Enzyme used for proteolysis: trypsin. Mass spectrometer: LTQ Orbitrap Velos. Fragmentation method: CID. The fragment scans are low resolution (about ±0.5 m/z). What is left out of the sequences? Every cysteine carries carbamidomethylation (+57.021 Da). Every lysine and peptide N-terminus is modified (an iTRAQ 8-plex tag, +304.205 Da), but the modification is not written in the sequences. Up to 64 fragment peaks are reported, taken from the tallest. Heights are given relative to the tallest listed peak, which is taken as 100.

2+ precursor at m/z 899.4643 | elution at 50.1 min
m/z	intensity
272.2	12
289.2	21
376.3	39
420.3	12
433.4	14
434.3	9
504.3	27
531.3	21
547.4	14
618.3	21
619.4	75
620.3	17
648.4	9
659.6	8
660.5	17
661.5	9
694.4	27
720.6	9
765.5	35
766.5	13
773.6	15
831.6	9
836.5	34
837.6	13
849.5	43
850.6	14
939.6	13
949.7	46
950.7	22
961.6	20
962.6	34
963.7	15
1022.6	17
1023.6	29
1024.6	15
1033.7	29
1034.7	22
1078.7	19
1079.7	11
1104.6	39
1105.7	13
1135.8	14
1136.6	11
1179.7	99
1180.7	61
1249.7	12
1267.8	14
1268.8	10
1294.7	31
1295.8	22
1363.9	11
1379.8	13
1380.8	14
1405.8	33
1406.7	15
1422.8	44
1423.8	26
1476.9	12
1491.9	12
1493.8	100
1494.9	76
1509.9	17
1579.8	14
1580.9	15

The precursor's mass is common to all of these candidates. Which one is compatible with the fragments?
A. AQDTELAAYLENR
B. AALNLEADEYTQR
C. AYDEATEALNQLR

A fits best. Matched b and y ions per candidate: 21 for A, 3 for B and 3 for C.

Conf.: very strong, 99%
Matched peaks: 272.2 -> y2-NH3, 289.2 -> y2, 376.3 -> b1, 504.3 -> b2, 531.3 -> y4, 619.4 -> b3, 620.3 -> b3 M+1, 694.4 -> y5, 720.6 -> b4, 765.5 -> y6, 766.5 -> y6 M+1, 831.6 -> b5-H2O, 836.5 -> y7, 837.6 -> y7 M+1, 849.5 -> b5, 850.6 -> b5 M+1, 949.7 -> y8, 950.7 -> y8 M+1, 962.6 -> b6, 963.7 -> b6 M+1, 1033.7 -> b7, 1034.7 -> b7 M+1, 1078.7 -> y9, 1079.7 -> y9 M+1, 1104.6 -> b8, 1105.7 -> b8 M+1, 1179.7 -> y10, 1180.7 -> y10 M+1, 1249.7 -> b9-H2O, 1267.8 -> b9, 1268.8 -> b9 M+1, 1294.7 -> y11, 1295.8 -> y11 M+1, 1380.8 -> b10, 1405.8 -> y12-NH3, 1406.7 -> y12-NH3 M+1, 1422.8 -> y12, 1423.8 -> y12 M+1, 1491.9 -> b11-H2O, 1509.9 -> b11